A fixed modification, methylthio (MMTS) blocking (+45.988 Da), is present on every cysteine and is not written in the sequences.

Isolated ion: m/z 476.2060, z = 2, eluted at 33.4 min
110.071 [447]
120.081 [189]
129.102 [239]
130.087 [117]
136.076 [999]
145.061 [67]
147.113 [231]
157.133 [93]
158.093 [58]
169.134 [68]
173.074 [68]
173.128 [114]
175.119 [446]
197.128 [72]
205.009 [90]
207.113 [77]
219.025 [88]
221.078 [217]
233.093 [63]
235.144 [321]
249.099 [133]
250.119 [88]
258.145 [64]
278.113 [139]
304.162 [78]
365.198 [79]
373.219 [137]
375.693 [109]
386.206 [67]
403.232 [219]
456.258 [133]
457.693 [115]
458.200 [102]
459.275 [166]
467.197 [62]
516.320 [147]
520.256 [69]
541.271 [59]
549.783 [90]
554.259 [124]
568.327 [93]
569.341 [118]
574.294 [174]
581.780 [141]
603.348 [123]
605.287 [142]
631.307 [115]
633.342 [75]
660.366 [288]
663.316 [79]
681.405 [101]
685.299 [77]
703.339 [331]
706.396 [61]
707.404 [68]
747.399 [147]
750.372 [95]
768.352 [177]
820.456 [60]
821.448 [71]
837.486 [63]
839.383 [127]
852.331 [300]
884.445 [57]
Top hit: VCEDGINR (confident, 99%)
Modifications: only the fixed ones; Elemental formula: C36H62N12O14S2; Calculated mass: 950.3950 Da; Intensity explained: 19%; Bond coverage: 5 of 7; Precursor neutral mass: 950.397 Da
Fragment matches:
110.071 [447] = n/a
120.081 [189] = n/a
129.102 [239] = n/a
130.087 [117] = n/a
136.076 [999] = n/a
145.061 [67] = n/a
147.113 [231] = n/a
157.133 [93] = n/a
158.093 [58] = y1-NH3+
169.134 [68] = n/a
173.074 [68] = n/a
173.128 [114] = n/a
175.119 [446] = y1+
197.128 [72] = n/a
205.009 [90] = n/a
207.113 [77] = n/a
219.025 [88] = n/a
221.078 [217] = a2+
233.093 [63] = n/a
235.144 [321] = n/a
249.099 [133] = n/a
250.119 [88] = n/a
258.145 [64] = n/a
278.113 [139] = n/a
304.162 [78] = n/a
365.198 [79] = n/a
373.219 [137] = n/a
375.693 [109] = n/a
386.206 [67] = n/a
403.232 [219] = n/a
456.258 [133] = n/a
457.693 [115] = n/a
458.200 [102] = n/a
459.275 [166] = y4+
467.197 [62] = prec-H2O++
516.320 [147] = n/a
520.256 [69] = n/a
541.271 [59] = n/a
549.783 [90] = n/a
554.259 [124] = n/a
568.327 [93] = n/a
569.341 [118] = n/a
574.294 [174] = y5+
581.780 [141] = n/a
603.348 [123] = n/a
605.287 [142] = n/a
631.307 [115] = n/a
633.342 [75] = n/a
660.366 [288] = n/a
663.316 [79] = n/a
681.405 [101] = n/a
685.299 [77] = n/a
703.339 [331] = y6+
706.396 [61] = n/a
707.404 [68] = n/a
747.399 [147] = n/a
750.372 [95] = n/a
768.352 [177] = n/a
820.456 [60] = n/a
821.448 [71] = n/a
837.486 [63] = n/a
839.383 [127] = n/a
852.331 [300] = y7+
884.445 [57] = n/a

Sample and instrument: Taxonomy: Rattus norvegicus. Recorded for this sample: strain: BXH6 recombinant inbred; material: liver; genotype: Tuft1 nonsense mutant. The protease here was trypsin. Instrument and fragmentation method: Orbitrap Exploris 480, HCD.